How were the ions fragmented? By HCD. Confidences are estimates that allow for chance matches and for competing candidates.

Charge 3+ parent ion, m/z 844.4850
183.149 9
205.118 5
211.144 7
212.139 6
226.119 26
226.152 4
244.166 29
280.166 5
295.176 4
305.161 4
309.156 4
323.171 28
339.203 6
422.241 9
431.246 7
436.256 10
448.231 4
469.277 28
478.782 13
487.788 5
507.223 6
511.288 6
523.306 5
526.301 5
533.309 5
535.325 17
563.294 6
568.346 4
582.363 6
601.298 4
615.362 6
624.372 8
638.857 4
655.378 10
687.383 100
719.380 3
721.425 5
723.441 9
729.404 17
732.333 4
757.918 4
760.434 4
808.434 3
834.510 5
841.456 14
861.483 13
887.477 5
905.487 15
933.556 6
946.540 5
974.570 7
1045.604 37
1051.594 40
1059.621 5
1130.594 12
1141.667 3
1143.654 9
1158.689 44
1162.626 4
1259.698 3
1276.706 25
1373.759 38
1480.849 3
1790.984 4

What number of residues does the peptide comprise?
A total of 23 residues.

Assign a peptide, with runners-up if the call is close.
1. VPQPIPQTLALPPQPLWSVPQPK: 99%

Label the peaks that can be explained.
687.38 is y12 2+; 1158.69 is b11; 1051.59 is y9; 1373.76 is y12; 1045.60 is b10; 244.17 is y2; 469.28 is y4; 323.17 is int(PQP); 226.12 is int(PQ); 1276.71 is y11; 535.33 is b5; 841.46 is y7; 861.48 is b8; 436.26 is int(PQPI); 655.38 is y6; 422.24 is b4; 183.15 is int(PI-CO); 624.37 is int(PQTLAL); 211.14 is int(PI); 974.57 is b9; 511.29 is int(PQTLA); 339.20 is int(QPI); 526.30 is y9 2+; 533.31 is int(PQPIP); 760.43 is b7; 638.86 is y11 2+; 1162.63 is y10-NH3; 568.35 is y5; 1480.85 is b14; 1141.67 is b11-NH3

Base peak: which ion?
m/z 687.383 = y12 2+; the last 12 residues (PPQPLWSVPQPK), charge 2+.

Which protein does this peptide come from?
Beta-casein (CSN2, P05814), residues 153 to 175.